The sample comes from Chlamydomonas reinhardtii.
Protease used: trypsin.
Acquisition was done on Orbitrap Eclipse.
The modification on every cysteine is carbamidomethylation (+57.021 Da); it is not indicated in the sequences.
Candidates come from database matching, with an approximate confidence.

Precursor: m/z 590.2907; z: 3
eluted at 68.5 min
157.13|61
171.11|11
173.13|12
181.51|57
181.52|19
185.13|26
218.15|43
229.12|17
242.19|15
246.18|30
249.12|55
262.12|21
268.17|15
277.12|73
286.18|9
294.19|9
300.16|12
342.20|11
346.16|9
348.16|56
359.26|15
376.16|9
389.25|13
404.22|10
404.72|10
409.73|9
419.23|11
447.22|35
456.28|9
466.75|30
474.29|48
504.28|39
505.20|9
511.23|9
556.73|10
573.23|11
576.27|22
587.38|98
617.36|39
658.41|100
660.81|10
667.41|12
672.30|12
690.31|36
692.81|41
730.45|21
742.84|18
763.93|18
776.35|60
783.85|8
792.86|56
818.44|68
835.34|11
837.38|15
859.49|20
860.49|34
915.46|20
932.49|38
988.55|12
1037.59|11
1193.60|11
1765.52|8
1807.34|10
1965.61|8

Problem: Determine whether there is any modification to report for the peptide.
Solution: Negative.

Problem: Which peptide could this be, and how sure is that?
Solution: FEAVEGGFNCALDLVK, 0.99

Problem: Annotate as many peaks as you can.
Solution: [(658.41, "y6"), (587.38, "y5"), (277.12, "b2"), (818.44, "y7"), (157.13, "internal AL-CO"), (348.16, "b3"), (249.12, "a2"), (474.29, "y4"), (932.49, "y8"), (690.31, "b7"), (447.22, "b4"), (246.18, "y2"), (466.75, "y8(2+)"), (185.13, "internal AL"), (576.27, "b5"), (262.12, "internal FN"), (915.46, "y8-NH3"), (229.12, "internal VE"), (837.38, "b8"), (359.26, "y3"), (300.16, "internal EAV"), (672.30, "b7-H2O"), (342.20, "internal LDL"), (419.23, "a4"), (1193.60, "y11"), (171.11, "internal AV"), (294.19, "y5(2+)"), (456.28, "y4-H2O"), (409.73, "y7(2+)"), (376.16, "internal GGFN")]